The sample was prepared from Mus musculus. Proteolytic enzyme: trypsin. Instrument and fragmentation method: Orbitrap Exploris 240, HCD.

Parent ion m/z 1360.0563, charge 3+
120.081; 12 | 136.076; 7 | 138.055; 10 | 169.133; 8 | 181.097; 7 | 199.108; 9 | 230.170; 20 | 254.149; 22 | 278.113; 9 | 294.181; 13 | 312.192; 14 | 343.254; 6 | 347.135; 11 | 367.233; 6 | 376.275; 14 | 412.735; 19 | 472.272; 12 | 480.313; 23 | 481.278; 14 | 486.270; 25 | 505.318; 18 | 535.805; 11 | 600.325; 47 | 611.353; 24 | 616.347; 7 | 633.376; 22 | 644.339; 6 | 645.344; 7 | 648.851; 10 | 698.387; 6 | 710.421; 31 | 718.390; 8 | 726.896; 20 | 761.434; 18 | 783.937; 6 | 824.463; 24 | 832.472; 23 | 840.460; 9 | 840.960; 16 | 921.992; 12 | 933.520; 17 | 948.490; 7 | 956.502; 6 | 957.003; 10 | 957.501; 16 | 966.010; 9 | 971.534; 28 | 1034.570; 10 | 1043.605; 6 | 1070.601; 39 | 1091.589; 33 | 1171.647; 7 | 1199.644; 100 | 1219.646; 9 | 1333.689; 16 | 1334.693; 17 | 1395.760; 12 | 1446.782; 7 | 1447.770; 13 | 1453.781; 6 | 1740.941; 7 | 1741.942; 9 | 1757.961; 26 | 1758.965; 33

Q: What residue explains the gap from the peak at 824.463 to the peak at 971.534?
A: The spacing of 147.071 matches phenylalanine (F), whose residue mass is 147.068.

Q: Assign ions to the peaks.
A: {"376.28": "y1", "505.32": "y2", "633.38": "y3", "761.43": "y4", "832.47": "y5", "933.52": "y6", "1034.57": "y7", "1091.59": "y8", "1219.65": "y9", "1333.69": "y10", "1446.78": "y11", "1757.96": "y14", "343.25": "b1", "480.31": "b2", "611.35": "b3", "710.42": "b4", "824.46": "b5", "412.74": "b5^2", "971.53": "b6", "486.27": "b6^2", "1070.60": "b7", "535.81": "b7^2", "1199.64": "b8", "600.33": "b8^2", "648.85": "b9^2", "1395.76": "b10", "698.39": "b10^2", "726.90": "b11^2", "840.46": "b13^2", "921.99": "b14^2", "616.35": "y3-NH3", "1740.94": "y14-NH3", "718.39": "b11-NH3^2", "956.50": "b15-H2O^2", "1171.65": "a8", "181.10": "int. PT-H2O", "199.11": "int. PT", "254.15": "int. PVG", "278.11": "int. NY", "294.18": "int. IPT-H2O", "312.19": "int. IPT", "367.23": "int. PVGL", "481.28": "int. PVGLN", "644.34": "int. PVGLNY", "120.08": "imm. F", "136.08": "imm. Y", "230.17": "whole tag", "840.96": "b13^2 13C", "957.00": "b15-H2O^2 13C", "957.50": "b15-H2O^2 13C2", "1334.69": "y10 13C", "1741.94": "y14-NH3 13C", "1758.97": "y14 13C"}

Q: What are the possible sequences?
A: [TMT6plex]-LHMVNFVEPVGLNYSMFIPTLLNQGTTAQQEK[TMT6plex]
ID confidence: 99%

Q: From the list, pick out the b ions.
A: b1, b2, b3, b4, b5, b6, b7, b8, b9, b10, b11, b13 and b14.